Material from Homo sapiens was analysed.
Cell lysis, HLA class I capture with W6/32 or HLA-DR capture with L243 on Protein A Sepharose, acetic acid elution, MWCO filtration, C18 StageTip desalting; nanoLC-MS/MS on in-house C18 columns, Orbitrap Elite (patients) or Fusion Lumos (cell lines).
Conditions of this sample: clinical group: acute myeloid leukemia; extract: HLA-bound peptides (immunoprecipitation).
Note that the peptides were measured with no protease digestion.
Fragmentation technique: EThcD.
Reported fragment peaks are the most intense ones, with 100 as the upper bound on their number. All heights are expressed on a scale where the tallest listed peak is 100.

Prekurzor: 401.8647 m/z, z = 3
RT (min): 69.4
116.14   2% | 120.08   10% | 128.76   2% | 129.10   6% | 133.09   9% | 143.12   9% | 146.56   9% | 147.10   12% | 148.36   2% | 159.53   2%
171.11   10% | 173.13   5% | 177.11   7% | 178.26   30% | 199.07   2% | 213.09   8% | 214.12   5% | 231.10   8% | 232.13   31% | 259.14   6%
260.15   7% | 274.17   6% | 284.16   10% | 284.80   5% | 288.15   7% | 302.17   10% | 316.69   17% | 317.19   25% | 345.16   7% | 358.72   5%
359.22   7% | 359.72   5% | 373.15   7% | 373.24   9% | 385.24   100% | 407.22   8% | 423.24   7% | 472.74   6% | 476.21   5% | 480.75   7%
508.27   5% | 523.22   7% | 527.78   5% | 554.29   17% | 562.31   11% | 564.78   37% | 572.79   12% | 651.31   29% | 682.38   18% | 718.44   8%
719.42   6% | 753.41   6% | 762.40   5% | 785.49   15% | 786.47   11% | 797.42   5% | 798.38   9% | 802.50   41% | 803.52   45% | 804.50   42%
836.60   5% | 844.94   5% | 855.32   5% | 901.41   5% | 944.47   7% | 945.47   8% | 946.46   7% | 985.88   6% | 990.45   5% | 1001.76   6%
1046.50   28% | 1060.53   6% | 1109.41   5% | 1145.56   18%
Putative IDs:
- ENFDKFFTR (confidence 0.99)
Molecular formula: C56H78N14O16 | Mass error: +0.2 ppm | Explained intensity: 20% | Bonds covered: 7 of 8 | Stretches of unproven order: E1-N2
Explained peaks:
120.08 imm. F
259.14 y2-NH3
260.15 z2
373.15 b3-H2O
407.22 z3
423.24 y3
472.74 z7++
480.75 y7++
523.22 c4
554.29 z4
651.31 c5
682.38 z5
797.42 z6
798.38 c6
944.47 z7
1046.50 c8